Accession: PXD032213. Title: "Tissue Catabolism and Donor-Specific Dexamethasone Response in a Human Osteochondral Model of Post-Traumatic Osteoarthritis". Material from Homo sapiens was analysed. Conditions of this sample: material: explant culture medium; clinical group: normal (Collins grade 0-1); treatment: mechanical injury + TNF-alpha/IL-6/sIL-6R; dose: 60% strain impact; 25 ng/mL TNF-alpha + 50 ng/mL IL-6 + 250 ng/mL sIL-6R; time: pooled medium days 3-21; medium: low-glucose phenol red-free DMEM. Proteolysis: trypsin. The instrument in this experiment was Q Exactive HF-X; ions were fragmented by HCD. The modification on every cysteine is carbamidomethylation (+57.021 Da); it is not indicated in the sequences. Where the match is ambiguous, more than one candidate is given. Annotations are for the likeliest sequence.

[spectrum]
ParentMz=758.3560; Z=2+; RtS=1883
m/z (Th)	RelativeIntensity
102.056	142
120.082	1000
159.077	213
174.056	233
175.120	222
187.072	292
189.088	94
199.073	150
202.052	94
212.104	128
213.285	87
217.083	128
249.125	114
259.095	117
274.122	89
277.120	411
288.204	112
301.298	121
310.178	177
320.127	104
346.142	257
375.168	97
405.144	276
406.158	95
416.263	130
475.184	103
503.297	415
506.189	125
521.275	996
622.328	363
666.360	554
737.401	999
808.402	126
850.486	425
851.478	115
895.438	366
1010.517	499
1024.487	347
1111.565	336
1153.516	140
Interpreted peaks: 175.120 y1 +R, 288.204 y2 +L, 416.263 y3 +Q, 503.297 y4 +S, 666.360 y5 +Y, 737.401 y6 +A, 850.486 y7 +I, 1010.517 y8 +C, 1111.565 y9 +T, 187.072 b2 +GE, 405.144 b3 +W[Dioxidation], 506.189 b4 +T, 159.077 a2, 274.122 internal CI, 320.127 internal W[Dioxidation]T, 102.056 imm. E
First choice: GEW[Dioxidation]TCIAYSQLR (probable)
Modified residues: dioxidation on W3
Formula: C65H98N18O22S
Monoisotopic mass: 1514.6824 Da
Matched intensity: 46%
Bonds covered: 10 of 11
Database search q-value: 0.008
From protein: Fibronectin (FN1, P02751)
Position in protein: 504-515
Species: Homo sapiens
Neutral mass: 1514.697 Da
Residues the ladder does not order: G1-E2